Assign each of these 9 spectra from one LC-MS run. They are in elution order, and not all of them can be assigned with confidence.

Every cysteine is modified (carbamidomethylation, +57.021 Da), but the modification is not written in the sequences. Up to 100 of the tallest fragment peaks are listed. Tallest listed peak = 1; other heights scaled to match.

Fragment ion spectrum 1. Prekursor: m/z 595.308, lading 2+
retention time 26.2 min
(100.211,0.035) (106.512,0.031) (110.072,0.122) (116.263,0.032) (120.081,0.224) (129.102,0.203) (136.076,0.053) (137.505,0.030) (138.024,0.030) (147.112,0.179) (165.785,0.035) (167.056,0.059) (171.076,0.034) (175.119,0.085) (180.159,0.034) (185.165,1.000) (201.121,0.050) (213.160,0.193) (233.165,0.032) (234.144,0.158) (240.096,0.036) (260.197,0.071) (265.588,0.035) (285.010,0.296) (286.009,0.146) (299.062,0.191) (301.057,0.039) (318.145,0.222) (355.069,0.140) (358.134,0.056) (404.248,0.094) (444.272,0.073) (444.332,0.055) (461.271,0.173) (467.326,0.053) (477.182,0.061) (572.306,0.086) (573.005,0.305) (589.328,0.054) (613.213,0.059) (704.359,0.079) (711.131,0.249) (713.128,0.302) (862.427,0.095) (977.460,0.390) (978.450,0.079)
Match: VIDGTDQGGISK [near certain]
Modified residues: none
Monoisotopic mass: 1188.5986 Da
Matched intensity: 46%
Precursor neutral mass: 1188.601 Da
Assigned peaks:
147.112,y(1)
234.144,y(2)
404.248,y(4)
461.271,y(5)
589.328,y(6)
704.359,y(7)
862.427,y(9)
977.460,y(10)
213.160,b(2)
129.102,y(1)-H2O
572.306,y(6)-NH3
185.165,a(2)
201.121,IS internal
358.134,DQGG internal

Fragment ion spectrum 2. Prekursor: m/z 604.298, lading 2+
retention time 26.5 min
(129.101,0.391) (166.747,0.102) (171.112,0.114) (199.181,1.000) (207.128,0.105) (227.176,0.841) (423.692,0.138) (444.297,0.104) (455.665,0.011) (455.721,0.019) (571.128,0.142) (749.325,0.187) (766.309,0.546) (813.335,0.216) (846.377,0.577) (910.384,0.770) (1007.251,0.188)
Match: ILAPSDEM[+15.9949]STK [very likely]
Modified residues: oxidation on M8
Monoisotopic mass: 1206.5802 Da
Matched intensity: 59%
Precursor neutral mass: 1206.581 Da
Assigned peaks:
813.335,y(7)
910.384,y(8)
227.176,b(2)
129.101,y(1)-H2O
199.181,a(2)

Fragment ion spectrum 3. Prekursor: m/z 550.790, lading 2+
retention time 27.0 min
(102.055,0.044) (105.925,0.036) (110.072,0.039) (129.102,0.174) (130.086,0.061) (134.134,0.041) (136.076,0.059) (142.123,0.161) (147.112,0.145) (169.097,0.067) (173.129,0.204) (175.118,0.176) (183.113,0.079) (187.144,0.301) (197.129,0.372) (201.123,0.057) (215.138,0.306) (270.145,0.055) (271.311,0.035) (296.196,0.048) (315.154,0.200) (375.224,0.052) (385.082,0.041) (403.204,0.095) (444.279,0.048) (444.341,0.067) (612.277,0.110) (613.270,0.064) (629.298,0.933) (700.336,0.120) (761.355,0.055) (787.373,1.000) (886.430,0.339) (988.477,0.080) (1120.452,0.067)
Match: ITVSAPENNR [near certain]
Modified residues: none
Monoisotopic mass: 1099.5622 Da
Matched intensity: 78%
Precursor neutral mass: 1099.565 Da
Assigned peaks:
175.118,y(1)
403.204,y(3)
629.298,y(5)
315.154,y(5)^2+
700.336,y(6)
787.373,y(7)
886.430,y(8)
215.138,b(2)
612.277,y(5)-NH3
197.129,b(2)-H2O
296.196,b(3)-H2O
187.144,a(2)
169.097,AP internal
173.129,TV-CO internal
183.113,TV-H2O internal
201.123,TV internal
102.055,imm(E)

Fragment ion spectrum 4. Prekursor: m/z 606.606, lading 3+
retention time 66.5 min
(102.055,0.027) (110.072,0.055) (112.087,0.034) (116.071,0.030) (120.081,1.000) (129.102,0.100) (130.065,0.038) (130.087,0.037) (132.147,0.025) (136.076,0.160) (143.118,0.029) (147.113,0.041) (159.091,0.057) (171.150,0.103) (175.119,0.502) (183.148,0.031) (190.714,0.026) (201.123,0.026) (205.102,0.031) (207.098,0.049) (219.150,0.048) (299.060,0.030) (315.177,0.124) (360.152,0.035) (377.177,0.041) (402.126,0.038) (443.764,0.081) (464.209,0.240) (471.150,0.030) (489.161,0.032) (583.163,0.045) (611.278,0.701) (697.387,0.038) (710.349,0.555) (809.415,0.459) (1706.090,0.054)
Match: MSNDGDEFIVVFSSDR [very likely]
Modified residues: none
Monoisotopic mass: 1816.7938 Da
Matched intensity: 73%
Precursor neutral mass: 1816.796 Da
Assigned peaks:
175.119,y(1)
377.177,y(3)
464.209,y(4)
611.278,y(5)
710.349,y(6)
809.415,y(7)
360.152,y(3)-NH3
402.126,NDGD internal
102.055,imm(E)
112.087,imm(R-NH3)
120.081,imm(F)

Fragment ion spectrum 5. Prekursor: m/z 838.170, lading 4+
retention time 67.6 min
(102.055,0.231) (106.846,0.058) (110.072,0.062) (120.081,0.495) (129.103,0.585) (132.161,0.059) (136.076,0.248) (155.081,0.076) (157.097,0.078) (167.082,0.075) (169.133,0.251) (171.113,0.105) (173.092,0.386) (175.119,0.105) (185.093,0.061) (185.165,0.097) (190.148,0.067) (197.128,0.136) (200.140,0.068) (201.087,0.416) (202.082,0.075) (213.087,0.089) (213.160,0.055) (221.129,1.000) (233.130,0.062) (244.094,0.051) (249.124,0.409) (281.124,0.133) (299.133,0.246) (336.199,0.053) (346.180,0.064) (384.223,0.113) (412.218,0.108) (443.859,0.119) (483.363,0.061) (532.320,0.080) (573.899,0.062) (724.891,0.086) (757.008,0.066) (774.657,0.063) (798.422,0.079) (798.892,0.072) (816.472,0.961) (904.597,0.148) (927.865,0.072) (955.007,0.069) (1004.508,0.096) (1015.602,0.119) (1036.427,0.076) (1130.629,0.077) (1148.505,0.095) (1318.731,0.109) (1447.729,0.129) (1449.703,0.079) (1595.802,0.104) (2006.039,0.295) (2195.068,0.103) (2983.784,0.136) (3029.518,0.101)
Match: AEEPDYSKDIPVPSNLFESTDAKPFILGNR [very likely]
Modified residues: none
Monoisotopic mass: 3348.6514 Da
Matched intensity: 45%
Precursor neutral mass: 3348.651 Da
Assigned peaks:
175.119,y(1)
346.180,y(3)
816.472,y(7)
1015.602,y(9)
1130.629,y(10)
1318.731,y(12)
1447.729,y(13)
955.007,y(17)^2+
2006.039,y(18)
201.087,b(2)
1148.505,b(10)
173.092,a(2)
281.124,PSN-H2O internal
299.133,PSN internal
412.218,PSNL internal
102.055,imm(E)
120.081,imm(F)
136.076,imm(Y)

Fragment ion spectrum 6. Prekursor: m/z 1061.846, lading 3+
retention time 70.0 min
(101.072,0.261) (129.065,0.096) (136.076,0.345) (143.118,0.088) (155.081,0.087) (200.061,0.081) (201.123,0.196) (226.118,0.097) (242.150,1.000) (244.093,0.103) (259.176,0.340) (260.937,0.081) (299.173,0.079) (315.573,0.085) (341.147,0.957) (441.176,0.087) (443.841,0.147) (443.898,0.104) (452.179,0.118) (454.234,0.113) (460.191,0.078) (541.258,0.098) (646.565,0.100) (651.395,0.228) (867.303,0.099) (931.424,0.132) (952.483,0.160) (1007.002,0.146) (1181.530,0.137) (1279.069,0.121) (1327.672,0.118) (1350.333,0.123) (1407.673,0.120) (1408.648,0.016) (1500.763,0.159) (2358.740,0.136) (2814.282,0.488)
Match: AGLQPGADISIALDCASSELFDEGDRKGYK [toss-up]
Precursor neutral mass: 3182.516 Da
Assigned peaks:
651.395,y(5)
952.483,y(8)
1327.672,y(11)
931.424,y(16)^2+
2814.282,y(26)
1407.673,y(26)^2+
129.065,b(2)
242.150,b(3)
101.072,a(2)
155.081,PG internal
201.123,IS internal
226.118,QP internal
244.093,GAD internal
299.173,GLQ internal
341.147,PGAD internal
136.076,imm(Y)

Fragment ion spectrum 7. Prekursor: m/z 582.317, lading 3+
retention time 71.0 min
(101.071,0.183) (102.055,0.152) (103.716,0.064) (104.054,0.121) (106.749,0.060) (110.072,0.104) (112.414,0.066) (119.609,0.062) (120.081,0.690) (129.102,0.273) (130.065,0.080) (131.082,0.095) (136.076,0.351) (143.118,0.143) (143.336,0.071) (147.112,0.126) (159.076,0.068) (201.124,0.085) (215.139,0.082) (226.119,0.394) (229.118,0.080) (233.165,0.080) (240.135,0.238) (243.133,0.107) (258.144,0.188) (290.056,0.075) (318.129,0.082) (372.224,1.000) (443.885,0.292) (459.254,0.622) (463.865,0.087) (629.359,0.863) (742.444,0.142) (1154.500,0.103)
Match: ASVSTEISDILGISPQK [very likely]
Modified residues: none
Monoisotopic mass: 1743.9254 Da
Matched intensity: 66%
Precursor neutral mass: 1743.929 Da
Assigned peaks:
147.112,y(1)
372.224,y(3)
459.254,y(4)
629.359,y(6)
742.444,y(7)
159.076,b(2)
258.144,b(3)
129.102,y(1)-H2O
240.135,b(3)-H2O
131.082,a(2)
201.124,IS internal
215.139,EI-CO internal
226.119,PQ internal
229.118,DI internal
243.133,EI internal
318.129,STE internal
101.071,imm(Q)
102.055,imm(E)

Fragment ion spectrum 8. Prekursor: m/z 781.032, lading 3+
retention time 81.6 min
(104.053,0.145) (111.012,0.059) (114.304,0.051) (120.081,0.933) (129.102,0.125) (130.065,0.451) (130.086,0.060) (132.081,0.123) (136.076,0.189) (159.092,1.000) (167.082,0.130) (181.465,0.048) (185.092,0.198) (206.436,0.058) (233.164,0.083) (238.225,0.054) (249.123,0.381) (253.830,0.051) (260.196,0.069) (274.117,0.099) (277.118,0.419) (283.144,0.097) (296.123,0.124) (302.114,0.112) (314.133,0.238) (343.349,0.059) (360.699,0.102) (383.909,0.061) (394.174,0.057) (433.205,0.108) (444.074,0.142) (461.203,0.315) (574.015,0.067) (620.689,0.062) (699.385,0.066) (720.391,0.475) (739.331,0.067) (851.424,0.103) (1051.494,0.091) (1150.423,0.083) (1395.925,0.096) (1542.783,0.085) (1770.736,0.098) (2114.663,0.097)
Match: FEFYTTTVDWAEMPSEFIK [very likely]
Modified residues: none
Monoisotopic mass: 2340.0660 Da
Matched intensity: 70%
Precursor neutral mass: 2340.074 Da
Assigned peaks:
260.196,y(2)
720.391,y(6)
360.699,y(6)^2+
851.424,y(7)
1051.494,y(9)
277.118,b(2)
129.102,y(1)-H2O
130.086,y(1)-NH3
249.123,a(2)
167.082,PS-H2O internal
185.092,PS internal
274.117,DW-CO internal
296.123,PSE-H2O internal
302.114,DW internal
314.133,PSE internal
461.203,PSEF internal
104.053,imm(M)
120.081,imm(F)
136.076,imm(Y)
159.092,imm(W)

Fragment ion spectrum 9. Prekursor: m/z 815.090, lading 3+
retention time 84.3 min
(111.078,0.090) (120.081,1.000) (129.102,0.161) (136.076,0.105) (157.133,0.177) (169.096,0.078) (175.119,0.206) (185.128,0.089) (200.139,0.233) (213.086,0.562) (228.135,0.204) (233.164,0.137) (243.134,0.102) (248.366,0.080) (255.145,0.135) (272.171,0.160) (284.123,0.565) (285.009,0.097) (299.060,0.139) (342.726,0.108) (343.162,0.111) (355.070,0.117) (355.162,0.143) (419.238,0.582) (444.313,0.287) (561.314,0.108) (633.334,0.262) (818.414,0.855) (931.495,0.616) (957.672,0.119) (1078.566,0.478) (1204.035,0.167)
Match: ALDNIEEIAPDAIFINAVDFPR [very likely]
Modified residues: none
Monoisotopic mass: 2442.2431 Da
Matched intensity: 79%
Precursor neutral mass: 2442.248 Da
Assigned peaks:
175.119,y(1)
272.171,y(2)
419.238,y(3)
633.334,y(5)
818.414,y(7)
931.495,y(8)
1078.566,y(9)
185.128,b(2)
255.145,y(2)-NH3
157.133,a(2)
169.096,AP internal
200.139,NI-CO internal
213.086,PD internal
228.135,NI internal
243.134,IE internal
284.123,APD internal
343.162,LDN internal
355.162,APDA internal
120.081,imm(F)

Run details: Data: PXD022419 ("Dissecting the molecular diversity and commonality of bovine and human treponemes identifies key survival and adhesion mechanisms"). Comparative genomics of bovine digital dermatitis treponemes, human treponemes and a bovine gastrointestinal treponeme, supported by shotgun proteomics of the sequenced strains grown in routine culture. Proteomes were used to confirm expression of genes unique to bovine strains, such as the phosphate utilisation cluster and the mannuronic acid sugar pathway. Experimental condition: material: cell pellet. Digestion protease: trypsin. Mass spectrometer: Q Exactive.